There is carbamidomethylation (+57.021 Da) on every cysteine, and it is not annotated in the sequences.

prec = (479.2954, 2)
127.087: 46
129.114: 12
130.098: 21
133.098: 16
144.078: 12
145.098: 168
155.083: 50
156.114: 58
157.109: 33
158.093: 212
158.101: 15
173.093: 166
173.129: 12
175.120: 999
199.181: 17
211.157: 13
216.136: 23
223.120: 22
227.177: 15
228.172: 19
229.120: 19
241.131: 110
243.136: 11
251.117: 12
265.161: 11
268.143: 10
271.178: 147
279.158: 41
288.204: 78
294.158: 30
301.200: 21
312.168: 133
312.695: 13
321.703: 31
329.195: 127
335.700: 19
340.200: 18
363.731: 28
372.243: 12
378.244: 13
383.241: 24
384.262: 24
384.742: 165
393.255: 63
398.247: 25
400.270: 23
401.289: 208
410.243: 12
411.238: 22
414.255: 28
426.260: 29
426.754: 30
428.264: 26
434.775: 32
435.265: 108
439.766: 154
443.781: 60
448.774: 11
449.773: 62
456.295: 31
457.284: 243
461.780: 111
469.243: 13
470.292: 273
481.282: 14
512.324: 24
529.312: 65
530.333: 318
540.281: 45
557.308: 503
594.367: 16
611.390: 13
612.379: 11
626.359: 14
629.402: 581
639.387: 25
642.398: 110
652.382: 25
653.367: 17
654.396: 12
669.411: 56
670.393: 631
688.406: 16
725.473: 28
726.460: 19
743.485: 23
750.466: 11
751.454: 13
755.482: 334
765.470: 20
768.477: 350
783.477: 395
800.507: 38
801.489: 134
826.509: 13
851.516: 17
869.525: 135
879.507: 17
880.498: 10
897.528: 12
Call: ATRVEILR
Est. probability: 99%
Molecular formula: C41H76N14O12; Theoretical neutral mass: 956.5767 Da; Share of listed intensity explained: 79%; Bonds covered: 7 of 7; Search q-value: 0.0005; Precursor neutral mass: 956.576 Da; Order not fixed by the main ion series: none
Matched peaks:
129.114 imm R
145.098 a2+
155.083 b2-H2O+
157.109 y1-H2O+
158.093 y1-NH3+
173.093 b2+
175.120 y1+
199.181 internal IL-CO
227.177 internal IL
229.120 internal VE
243.136 internal EI
271.178 y2-NH3+
279.158 b5++
288.204 y2+
301.200 a3+
312.168 b3-NH3+
329.195 b3+
335.700 b6++
383.241 b7-H2O++
384.262 y3-NH3+
384.742 y6-NH3++
393.255 y6++
400.270 a4+
401.289 y3+
411.238 b4-NH3+
428.264 b4+
434.775 y7-H2O++
435.265 y7-NH3++
443.781 y7++
470.292 prec-H2O++
512.324 y4-H2O+
529.312 a5+
530.333 y4+
540.281 b5-NH3+
557.308 b5+
611.390 y5-H2O+
612.379 y5-NH3+
629.402 y5+
642.398 a6+
652.382 b6-H2O+
653.367 b6-NH3+
670.393 b6+
755.482 a7+
765.470 b7-H2O+
768.477 y6-NH3+
783.477 b7+
869.525 y7-NH3+

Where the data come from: The peptides come from proteins digested with trypsin. Fragmentation: HCD; instrument: Orbitrap Exploris 480.